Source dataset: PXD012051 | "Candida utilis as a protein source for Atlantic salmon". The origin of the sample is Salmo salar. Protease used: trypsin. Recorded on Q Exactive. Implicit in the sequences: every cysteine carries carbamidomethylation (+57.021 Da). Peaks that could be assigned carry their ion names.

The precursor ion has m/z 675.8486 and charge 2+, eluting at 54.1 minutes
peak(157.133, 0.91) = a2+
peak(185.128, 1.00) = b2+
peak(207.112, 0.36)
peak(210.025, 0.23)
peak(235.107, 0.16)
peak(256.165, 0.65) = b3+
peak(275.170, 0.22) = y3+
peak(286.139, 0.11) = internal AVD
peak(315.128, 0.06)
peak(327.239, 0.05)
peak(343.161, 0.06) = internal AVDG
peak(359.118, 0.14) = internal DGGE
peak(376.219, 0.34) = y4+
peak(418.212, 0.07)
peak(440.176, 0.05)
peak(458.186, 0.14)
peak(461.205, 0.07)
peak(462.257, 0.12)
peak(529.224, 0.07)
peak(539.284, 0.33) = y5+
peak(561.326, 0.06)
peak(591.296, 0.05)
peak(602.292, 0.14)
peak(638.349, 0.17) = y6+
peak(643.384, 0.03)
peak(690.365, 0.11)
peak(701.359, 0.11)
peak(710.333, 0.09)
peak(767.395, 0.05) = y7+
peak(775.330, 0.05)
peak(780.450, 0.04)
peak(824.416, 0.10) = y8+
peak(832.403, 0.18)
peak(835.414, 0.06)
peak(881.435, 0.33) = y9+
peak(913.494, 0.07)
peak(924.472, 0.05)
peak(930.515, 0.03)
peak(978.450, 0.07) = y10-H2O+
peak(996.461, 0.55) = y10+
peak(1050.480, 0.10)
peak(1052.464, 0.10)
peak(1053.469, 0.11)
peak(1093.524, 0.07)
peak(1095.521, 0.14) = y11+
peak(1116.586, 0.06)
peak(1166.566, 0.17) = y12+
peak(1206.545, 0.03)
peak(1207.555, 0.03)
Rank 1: AIAVDGGEVYTAGK (very strong)
Modified residues: none
Formula: C59H95N15O21
Monoisotopic mass: 1349.6827 Da
Mass error: -0.0 ppm
Order not fixed by the main ion series: A1-I2, A12-K14